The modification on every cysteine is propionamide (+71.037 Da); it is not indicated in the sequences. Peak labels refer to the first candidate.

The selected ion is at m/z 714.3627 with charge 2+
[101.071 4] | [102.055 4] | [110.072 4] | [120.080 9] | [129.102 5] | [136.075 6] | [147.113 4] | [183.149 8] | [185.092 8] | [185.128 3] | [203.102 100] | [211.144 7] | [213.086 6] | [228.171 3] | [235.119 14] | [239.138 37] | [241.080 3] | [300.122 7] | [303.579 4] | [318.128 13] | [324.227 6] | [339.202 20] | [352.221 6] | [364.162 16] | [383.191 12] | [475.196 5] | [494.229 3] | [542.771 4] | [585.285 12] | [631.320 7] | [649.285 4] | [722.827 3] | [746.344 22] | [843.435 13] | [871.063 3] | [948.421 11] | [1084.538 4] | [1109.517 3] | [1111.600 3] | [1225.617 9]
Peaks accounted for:
203.102	y2 +PS
318.128	y3 +D
585.285	y6 +PGL
239.138	b2 +[Formyl]-IP
352.221	b3 +L
843.435	b7
1225.617	b11
185.092	y2-H2O
300.122	y3-H2O
211.144	a2
324.227	a3
213.086	int DP
235.119	int PH
339.202	int PLQ
364.162	int PHE
383.191	int PGLD
631.320	int PHEPGL
101.071	Q immonium
102.055	E immonium
110.072	H immonium
Top hit: [Formyl]-IPLQPHEPGLDPS (40%)

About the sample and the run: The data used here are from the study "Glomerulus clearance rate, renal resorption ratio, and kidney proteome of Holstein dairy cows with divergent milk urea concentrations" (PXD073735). The sample was obtained from Bos taurus. Conditions of this sample: strain: German Holstein; material: kidney cortex and medulla; medium: total mixed ration, 15% crude protein. The sample was digested using trypsin. Data were collected on Q Exactive HF.